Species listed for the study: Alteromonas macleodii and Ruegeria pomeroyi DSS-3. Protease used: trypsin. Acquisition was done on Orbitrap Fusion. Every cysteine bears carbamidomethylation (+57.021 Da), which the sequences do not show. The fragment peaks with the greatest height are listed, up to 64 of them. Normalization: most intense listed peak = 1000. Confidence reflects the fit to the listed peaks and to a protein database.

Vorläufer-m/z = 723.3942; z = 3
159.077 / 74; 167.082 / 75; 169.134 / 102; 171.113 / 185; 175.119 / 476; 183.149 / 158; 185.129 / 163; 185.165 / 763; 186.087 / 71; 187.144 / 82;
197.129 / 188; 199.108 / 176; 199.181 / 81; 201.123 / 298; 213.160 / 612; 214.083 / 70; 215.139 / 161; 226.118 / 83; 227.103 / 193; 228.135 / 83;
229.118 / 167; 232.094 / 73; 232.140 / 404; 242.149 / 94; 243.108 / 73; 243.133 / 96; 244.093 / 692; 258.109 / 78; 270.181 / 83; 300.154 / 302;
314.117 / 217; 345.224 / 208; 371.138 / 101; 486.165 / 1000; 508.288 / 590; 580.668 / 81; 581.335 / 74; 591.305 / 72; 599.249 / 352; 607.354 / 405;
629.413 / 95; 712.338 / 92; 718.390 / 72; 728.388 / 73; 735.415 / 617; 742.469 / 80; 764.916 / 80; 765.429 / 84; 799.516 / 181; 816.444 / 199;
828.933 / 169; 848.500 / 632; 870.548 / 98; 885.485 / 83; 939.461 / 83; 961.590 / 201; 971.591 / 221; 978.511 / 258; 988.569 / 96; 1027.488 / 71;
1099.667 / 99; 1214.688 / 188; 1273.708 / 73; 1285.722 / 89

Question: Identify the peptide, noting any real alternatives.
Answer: VLADLEGANADQTAGINIVRK
Estimated confidence: very strong, 99%

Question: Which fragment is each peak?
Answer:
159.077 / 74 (none); 167.082 / 75 (none); 169.134 / 102 (none); 171.113 / 185 (none); 175.119 / 476 (none); 183.149 / 158 (none); 185.129 / 163 (none); 185.165 / 763 (a2); 186.087 / 71 (none); 187.144 / 82 (none);
197.129 / 188 (none); 199.108 / 176 (none); 199.181 / 81 (none); 201.123 / 298 (none); 213.160 / 612 (b2); 214.083 / 70 (none); 215.139 / 161 (none); 226.118 / 83 (none); 227.103 / 193 (none); 228.135 / 83 (none);
229.118 / 167 (none); 232.094 / 73 (none); 232.140 / 404 (none); 242.149 / 94 (internal AGI); 243.108 / 73 (internal GAN); 243.133 / 96 (none); 244.093 / 692 (none); 258.109 / 78 (internal EGA); 270.181 / 83 (none); 300.154 / 302 (internal LAD);
314.117 / 217 (none); 345.224 / 208 (none); 371.138 / 101 (none); 486.165 / 1000 (none); 508.288 / 590 (none); 580.668 / 81 (none); 581.335 / 74 (none); 591.305 / 72 (none); 599.249 / 352 (none); 607.354 / 405 (none);
629.413 / 95 (y5); 712.338 / 92 (none); 718.390 / 72 (none); 728.388 / 73 (none); 735.415 / 617 (none); 742.469 / 80 (none); 764.916 / 80 (none); 765.429 / 84 (none); 799.516 / 181 (y7); 816.444 / 199 (none);
828.933 / 169 (y16++); 848.500 / 632 (none); 870.548 / 98 (y8); 885.485 / 83 (y17++); 939.461 / 83 (none); 961.590 / 201 (none); 971.591 / 221 (y9); 978.511 / 258 (y19++); 988.569 / 96 (none); 1027.488 / 71 (none);
1099.667 / 99 (y10); 1214.688 / 188 (y11); 1273.708 / 73 (none); 1285.722 / 89 (y12)

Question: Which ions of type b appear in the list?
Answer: b2.

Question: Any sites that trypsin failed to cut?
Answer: No cut occurred after R20, so the count is 1.

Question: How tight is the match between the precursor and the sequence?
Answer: The m/z calculates to 723.3938, so the error is +0.5 ppm.